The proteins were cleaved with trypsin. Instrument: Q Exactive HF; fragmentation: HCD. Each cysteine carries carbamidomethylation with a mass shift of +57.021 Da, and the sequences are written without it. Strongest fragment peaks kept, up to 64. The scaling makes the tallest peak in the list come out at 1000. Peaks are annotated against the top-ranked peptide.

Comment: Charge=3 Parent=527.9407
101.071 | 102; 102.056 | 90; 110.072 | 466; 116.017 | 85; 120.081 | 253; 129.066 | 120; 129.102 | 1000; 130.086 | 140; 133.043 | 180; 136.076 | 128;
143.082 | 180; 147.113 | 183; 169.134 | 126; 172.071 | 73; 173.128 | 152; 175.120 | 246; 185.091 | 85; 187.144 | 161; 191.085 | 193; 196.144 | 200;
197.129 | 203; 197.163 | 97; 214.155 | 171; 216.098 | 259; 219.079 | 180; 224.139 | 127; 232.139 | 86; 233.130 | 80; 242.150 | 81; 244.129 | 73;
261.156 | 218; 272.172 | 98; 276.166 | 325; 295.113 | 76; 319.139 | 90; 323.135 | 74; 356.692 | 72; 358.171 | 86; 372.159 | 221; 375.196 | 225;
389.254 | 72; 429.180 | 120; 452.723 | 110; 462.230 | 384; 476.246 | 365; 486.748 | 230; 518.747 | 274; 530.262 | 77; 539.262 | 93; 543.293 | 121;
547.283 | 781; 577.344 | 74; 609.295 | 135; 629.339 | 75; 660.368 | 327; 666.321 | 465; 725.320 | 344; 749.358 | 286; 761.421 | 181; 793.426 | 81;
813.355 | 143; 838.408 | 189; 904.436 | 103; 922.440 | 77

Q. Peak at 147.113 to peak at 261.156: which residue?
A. Subtraction gives 114.043, which matches the residue mass of asparagine (N) (114.043).

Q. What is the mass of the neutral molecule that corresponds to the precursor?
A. Neutral mass: 1580.800 Da; formula: (m/z − 1.00728) × 3.

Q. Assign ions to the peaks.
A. 147.113 = y(1) +K, 261.156 = y(2) +N, 375.196 = y(3) +N, 476.246 = y(4) +T, 547.283 = y(5) +A, 660.368 = y(6) +I, 761.421 = y(7) +T, 389.254 = b(3) +KIF, 922.440 = b(8), 129.102 = y(1)-H2O, 130.086 = y(1)-NH3, 244.129 = y(2)-NH3, 358.171 = y(3)-NH3, 530.262 = y(5)-NH3, 543.293 = b(5)-NH3, 904.436 = b(8)-H2O, 452.723 = b(8)-H2O++, 319.139 = internal-FGN, 120.081 = Imm-F, 133.043 = Imm-C(cam)

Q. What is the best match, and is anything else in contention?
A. KIFGNCTTIATNNK
Est. probability: 99%
Competing matches: n/a

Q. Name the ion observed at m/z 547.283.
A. The m/z 547.283 peak is y(5), meaning the last 5 residues (ATNNK), charge 1+.

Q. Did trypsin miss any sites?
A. missed=1; after K1.